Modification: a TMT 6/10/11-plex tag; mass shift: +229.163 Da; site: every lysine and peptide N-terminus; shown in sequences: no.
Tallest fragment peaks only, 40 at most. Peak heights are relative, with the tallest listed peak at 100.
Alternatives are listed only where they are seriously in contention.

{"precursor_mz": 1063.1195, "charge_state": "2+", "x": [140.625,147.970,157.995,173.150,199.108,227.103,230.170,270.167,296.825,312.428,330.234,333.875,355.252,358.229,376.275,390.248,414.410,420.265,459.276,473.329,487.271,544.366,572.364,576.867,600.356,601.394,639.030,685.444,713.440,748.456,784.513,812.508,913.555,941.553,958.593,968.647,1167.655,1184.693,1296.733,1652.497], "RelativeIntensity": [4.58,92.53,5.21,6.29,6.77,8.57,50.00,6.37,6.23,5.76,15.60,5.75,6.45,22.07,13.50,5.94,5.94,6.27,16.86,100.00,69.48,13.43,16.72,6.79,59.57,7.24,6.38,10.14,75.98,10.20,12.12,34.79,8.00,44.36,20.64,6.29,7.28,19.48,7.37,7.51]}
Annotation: y1 +K (376.275) | y2 +P (473.329) | y3 +A (544.366) | y5 +FG (748.456) | y7 +PL (958.593) | y9 +PE (1184.693) | b1 +Q (358.229) | b2 +E (487.271) | b3 +I (600.356) | b4 +L (713.440) | b5 +V (812.508) | b6 +E (941.553) | b8 +PE (1167.655) | a1 (330.234) | a2 (459.276) | a3 (572.364) | a4 (685.444) | a5 (784.513) | a6 (913.555) | int(EP-CO) (199.108) | int(EP) (227.103) | tag ion (230.170)
Candidate sequences:
* QEILVEPEPLFGAPK, 0.99
Mods: only the fixed ones; Molecular formula: C94[13C]8H163N19[15N]2O27; Mass error: +0.4 ppm; Backbone bonds with an ion: 11 of 14; Stretches of unproven order: P7-E8, P9-L10, F11-G12

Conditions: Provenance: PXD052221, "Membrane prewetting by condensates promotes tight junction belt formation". Source species: Canis lupus familiaris. Conditions of this sample: strain: MDCK-II. The digest was prepared with trypsin. The instrument used was Orbitrap Fusion Lumos.